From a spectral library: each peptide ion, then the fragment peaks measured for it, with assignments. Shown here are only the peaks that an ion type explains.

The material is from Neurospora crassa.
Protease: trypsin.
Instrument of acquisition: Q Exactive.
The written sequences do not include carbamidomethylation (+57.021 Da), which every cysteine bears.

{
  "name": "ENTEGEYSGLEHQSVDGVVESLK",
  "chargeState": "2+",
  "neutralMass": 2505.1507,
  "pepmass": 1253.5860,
  "mz": [347.230, 731.429, 147.113, 575.341, 476.272, 129.103, 1032.555, 130.087, 327.131, 260.197, 1297.676, 846.460, 458.263, 244.092, 226.084, 1683.826, 456.173, 229.119, 642.237, 288.120, 316.152, 345.142, 1426.690, 643.225, 1143.576, 298.141, 173.129, 199.072, 1596.792, 187.072, 513.195, 136.076, 216.098, 110.072, 270.108, 1245.073, 806.289, 231.098, 1408.702, 201.124, 1160.613, 805.289, 102.056, 1081.516, 1142.591, 945.518, 950.336, 266.125, 1346.544, 213.087, 514.176, 371.193, 923.961, 395.169, 1457.567, 1931.815, 417.162, 660.255, 217.082],
  "intensity": [100, 93, 75, 74, 72, 65, 52, 50, 49, 39, 37, 36, 36, 35, 31, 24, 24, 22, 22, 20, 19, 19, 19, 19, 19, 18, 18, 17, 17, 15, 10, 10, 10, 10, 10, 10, 10, 9, 9, 9, 9, 9, 8, 8, 7, 7, 7, 7, 7, 6, 6, 6, 6, 6, 5, 5, 5, 5, 5],
  "label": ["y3+", "y7+", "y1+", "y5+", "y4+", "y1-H2O+", "y10+", "y1-NH3+", "b3-H2O+", "y2+", "y12+", "y8+", "y4-H2O+", "b2+", "b2-H2O+", "y16+", "b4-H2O+", "int. VE", "b6-H2O+", "int. TEG", "int. VES", "b3+", "y13+", "b6-NH3+", "y11-NH3+", "int. VES-H2O", "int. SL-CO", "int. ES-H2O", "y15+", "int. EG", "b5-H2O+", "immonium Y", "a2+", "immonium H", "int. TEG-H2O", "p-NH3++", "b7-NH3+", "int. TE", "y13-H2O+", "int. SL", "y11+", "b7-H2O+", "a1+", "y20++", "y11-H2O+", "y9+", "b9-NH3+", "int. HQ", "b12+", "int. TE-H2O", "b5-NH3+", "int. VDGV", "y17++", "int. EHQ", "b13-NH3+", "b18+", "int. TEGE", "b6+", "int. ES"]
}
Confidence: 99%

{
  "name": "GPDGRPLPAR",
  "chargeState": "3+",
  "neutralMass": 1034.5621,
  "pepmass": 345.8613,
  "mz": [441.252, 383.739, 553.347, 175.119, 127.087, 329.158, 343.210, 112.088, 155.082, 326.183, 326.854, 183.150, 214.131, 456.296, 158.092, 213.087, 157.109, 169.097, 277.176, 173.056, 246.157, 424.269, 141.102, 270.108, 432.737, 338.181, 489.780, 211.144],
  "intensity": [100, 81, 76, 66, 65, 41, 35, 20, 16, 15, 15, 12, 9, 9, 6, 5, 5, 4, 4, 4, 4, 4, 3, 3, 3, 3, 3, 2],
  "label": ["y8++", "y7++", "y5+", "y1+", "a2+", "int. DGR", "y3+", "immonium R-NH3", "b2+", "y3-NH3+", "y9+++", "int. PL-CO", "int. GR", "y4+", "y1-NH3+", "int. PD", "y1-H2O+", "int. PA", "y5++", "int. DG", "y2+", "int. GRPL", "int. PA-CO", "b3+", "y8-NH3++", "b7-H2O++", "y9++", "int. PL"]
}
Confidence: 99%

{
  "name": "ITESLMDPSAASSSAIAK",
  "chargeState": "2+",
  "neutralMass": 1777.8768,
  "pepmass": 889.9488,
  "mz": [989.529, 129.103, 215.140, 300.120, 413.205, 197.129, 1104.553, 326.173, 431.221, 187.145, 147.114, 201.124, 318.131, 1235.578, 576.333, 231.098, 734.400, 218.150, 327.167, 199.072, 402.272, 892.476, 217.083, 805.438, 663.367, 403.219, 331.234, 971.502, 217.137, 238.118, 489.303, 447.192, 203.103, 130.087, 213.088, 185.094, 256.131, 200.140, 245.132],
  "intensity": [100, 44, 44, 40, 39, 38, 26, 26, 23, 23, 22, 22, 22, 18, 17, 17, 13, 12, 12, 11, 10, 6, 6, 6, 6, 5, 5, 5, 5, 5, 4, 4, 4, 4, 4, 4, 4, 4, 3],
  "label": ["y11+", "y1-H2O+", "b2+", "int. DPS", "b4-H2O+", "b2-H2O+", "y12+", "b3-H2O+", "b4+", "a2+", "y1+", "y2-NH3+", "int. TES", "y13+", "y6+", "int. TE", "y8+", "y2+", "int. PSAA", "int. ES-H2O", "y4+", "y10+", "int. ES", "y9+", "y7+", "y9++", "y3+", "y11-H2O+", "int. LM-CO", "int. PSA-H2O", "y5+", "int. SLMD", "int. TE-CO", "y1-NH3+", "int. DP", "int. PS", "int. PSA", "y2-H2O+", "int. LM"]
}
Confidence: 99%

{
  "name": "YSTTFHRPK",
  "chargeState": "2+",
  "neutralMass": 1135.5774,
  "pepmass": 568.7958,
  "mz": [136.076, 110.072, 684.394, 537.329, 129.103, 223.108, 785.444, 886.490, 973.528, 244.166, 233.093, 393.226, 400.267, 294.168, 251.103, 185.092, 342.700, 269.166, 334.139, 120.081, 130.087, 487.264, 226.155, 443.747, 147.113, 441.234, 175.107, 434.741, 383.240, 203.102, 384.223, 542.283, 478.258, 112.088],
  "intensity": [100, 47, 39, 37, 32, 31, 28, 26, 16, 16, 16, 16, 15, 14, 13, 11, 10, 10, 9, 9, 5, 5, 5, 4, 4, 4, 4, 4, 3, 3, 3, 3, 2, 2],
  "label": ["immonium Y", "immonium H", "y5+", "y4+", "y1-H2O+", "a2+", "y6+", "y7+", "y8+", "y2+", "b2-H2O+", "y6++", "y3+", "int. HR", "b2+", "int. TT-H2O", "y5++", "y4++", "b3-H2O+", "immonium F", "y1-NH3+", "y8++", "y2-H2O+", "y7++", "y1+", "int. FHR", "int. TT-CO", "y7-H2O++", "y3-NH3+", "int. TT", "y6-H2O++", "int. TFHR", "y8-H2O++", "immonium R-NH3"]
}
Confidence: 99%